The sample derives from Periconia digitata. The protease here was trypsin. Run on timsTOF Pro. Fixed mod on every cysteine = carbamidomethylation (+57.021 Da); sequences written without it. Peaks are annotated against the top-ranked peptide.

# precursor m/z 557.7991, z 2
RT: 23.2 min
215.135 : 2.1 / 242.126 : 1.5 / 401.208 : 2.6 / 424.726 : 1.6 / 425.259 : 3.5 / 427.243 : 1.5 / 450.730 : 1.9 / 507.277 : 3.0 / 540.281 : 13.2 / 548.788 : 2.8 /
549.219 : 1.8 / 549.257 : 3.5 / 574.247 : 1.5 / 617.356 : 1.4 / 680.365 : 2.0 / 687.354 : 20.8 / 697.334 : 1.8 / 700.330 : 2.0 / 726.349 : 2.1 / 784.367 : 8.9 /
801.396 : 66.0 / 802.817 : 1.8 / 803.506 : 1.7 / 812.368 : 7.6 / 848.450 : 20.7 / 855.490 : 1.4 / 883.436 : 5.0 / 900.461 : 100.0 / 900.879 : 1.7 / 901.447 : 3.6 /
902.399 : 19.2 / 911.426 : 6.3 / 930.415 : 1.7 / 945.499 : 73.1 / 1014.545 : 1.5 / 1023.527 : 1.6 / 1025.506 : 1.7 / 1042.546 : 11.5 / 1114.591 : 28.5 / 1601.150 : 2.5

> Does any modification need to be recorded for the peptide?
No, nothing to report.

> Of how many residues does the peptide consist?
Its length is 9 residues.

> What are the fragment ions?
425.259  y(3) +LHR
540.281  y(4) +D
687.354  y(5) +F
801.396  y(6) +N
900.461  y(7) +V
450.730  y(7)++
507.277  y(8)++ +I
215.135  b(2) +TI
784.367  y(6)-NH3
883.436  y(7)-NH3
548.788  prec-H2O++
1114.591  prec

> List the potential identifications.
TIVNFDLHR
Reliability: 99%
Also possible: none close

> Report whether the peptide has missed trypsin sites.
The peptide contains none.

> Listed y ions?
y3, y4, y5, y6, y7 and y8.

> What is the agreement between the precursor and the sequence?
Calculation gives m/z 557.8038, hence an error of -8.5 ppm.

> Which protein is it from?
Uncharacterized protein (PDIGIT_LOCUS10680, A0A9W4XXD6), residues 201 to 209.